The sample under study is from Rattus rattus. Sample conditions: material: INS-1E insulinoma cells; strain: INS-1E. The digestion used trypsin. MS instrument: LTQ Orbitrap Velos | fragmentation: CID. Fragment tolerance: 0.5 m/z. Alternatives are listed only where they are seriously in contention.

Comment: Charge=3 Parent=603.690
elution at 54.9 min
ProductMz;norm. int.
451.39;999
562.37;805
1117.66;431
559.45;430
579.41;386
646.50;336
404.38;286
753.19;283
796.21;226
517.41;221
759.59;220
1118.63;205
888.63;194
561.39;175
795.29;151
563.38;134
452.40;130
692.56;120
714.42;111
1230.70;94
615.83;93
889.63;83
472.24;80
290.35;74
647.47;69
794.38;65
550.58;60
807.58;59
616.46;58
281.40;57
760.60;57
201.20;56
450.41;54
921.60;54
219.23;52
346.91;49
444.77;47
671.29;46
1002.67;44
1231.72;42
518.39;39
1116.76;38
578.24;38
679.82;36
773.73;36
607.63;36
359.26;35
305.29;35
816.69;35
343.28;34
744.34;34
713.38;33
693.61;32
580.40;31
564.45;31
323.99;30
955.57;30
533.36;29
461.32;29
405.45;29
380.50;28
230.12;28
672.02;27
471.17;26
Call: [iTRAQ8plex]-VLELENDLQK[iTRAQ8plex]
Certainty: 0.99
PTMs: an iTRAQ 8-plex tag on the N-terminus and an iTRAQ 8-plex tag on K10; Monoisotopic mass: 1808.0505 Da; Share of listed intensity explained: 75%; Bond coverage: 9 of 9; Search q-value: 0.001
Identified fragments: y2^2 290.35 | y3^2 346.91 | b1 404.38 | b1 iso1 405.45 | y1 451.39 | y1 iso1 452.40 | y5^2 461.32 | b2 517.41 | b2 iso1 518.39 | b7^2 559.45 | y2-18 561.39 | y2-17 562.37 | y2-17 iso1 563.38 | y2 579.41 | y2 iso1 580.40 | b8^2 615.83 | b3 646.50 | b3 iso1 647.47 | y3 692.56 | y3 iso1 693.61 | b4 759.59 | b4 iso1 760.60 | y4 807.58 | b5 888.63 | b5 iso1 889.63 | y5 921.60 | b6 1002.67 | b7 1117.66 | b7 iso1 1118.63 | b8 1230.70 | b8 iso1 1231.72